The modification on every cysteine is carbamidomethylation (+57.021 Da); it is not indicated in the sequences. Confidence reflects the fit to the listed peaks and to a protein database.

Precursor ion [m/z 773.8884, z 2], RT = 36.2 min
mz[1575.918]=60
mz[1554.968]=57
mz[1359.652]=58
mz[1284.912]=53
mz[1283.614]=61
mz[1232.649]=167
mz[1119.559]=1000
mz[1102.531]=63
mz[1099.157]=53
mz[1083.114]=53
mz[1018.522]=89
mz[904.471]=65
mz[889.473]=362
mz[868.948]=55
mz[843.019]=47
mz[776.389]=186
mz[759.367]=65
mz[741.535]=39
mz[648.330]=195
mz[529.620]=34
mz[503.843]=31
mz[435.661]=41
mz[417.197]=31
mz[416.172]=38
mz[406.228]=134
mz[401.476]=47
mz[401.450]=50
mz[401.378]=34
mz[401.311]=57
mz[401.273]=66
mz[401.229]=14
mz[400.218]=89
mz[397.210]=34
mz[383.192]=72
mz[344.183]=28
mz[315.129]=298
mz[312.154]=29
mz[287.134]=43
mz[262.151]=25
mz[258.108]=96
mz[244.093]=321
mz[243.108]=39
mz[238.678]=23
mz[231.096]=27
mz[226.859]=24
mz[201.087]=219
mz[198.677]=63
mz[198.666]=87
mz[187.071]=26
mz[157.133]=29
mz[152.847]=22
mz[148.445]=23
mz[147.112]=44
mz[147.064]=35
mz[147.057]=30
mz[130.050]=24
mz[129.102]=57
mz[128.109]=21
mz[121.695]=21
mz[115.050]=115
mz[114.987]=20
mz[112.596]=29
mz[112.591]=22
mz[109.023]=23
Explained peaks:
y10: 1119.559
y8: 889.473
b3: 244.093
b4: 315.129
internal-EA: 201.087
y6: 648.330
y7: 776.389
y11: 1232.649
y4: 406.228
b2: 115.050
internal-GEA: 258.108
y9: 1018.522
y7-NH3: 759.367
y10-NH3: 1102.531
y1-H2O: 129.102
y1: 147.112
a4: 287.134
internal-QN: 243.108
internal-ITE: 344.183
internal-TE: 231.096
internal-GE: 187.071
Best candidate: GGEAITEIQNQTSAK [99%]
Mods: none
Bonds covered: 10 of 14
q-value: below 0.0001
Source protein: Rna-binding protein related (A0A3Q0KFM9)
Position in protein: 61-75
Organism: Schistosoma mansoni
Precursor neutral mass: 1545.762 Da
Order taken from the database: N10-Q11, T12-A14

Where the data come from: The biological material was derived from Schistosoma mansoni. The sample: material: esophageal fragment of adult worm; time: adult, 45 days after mouse infection. The digestion used trypsin. Data acquired on Q Exactive HF.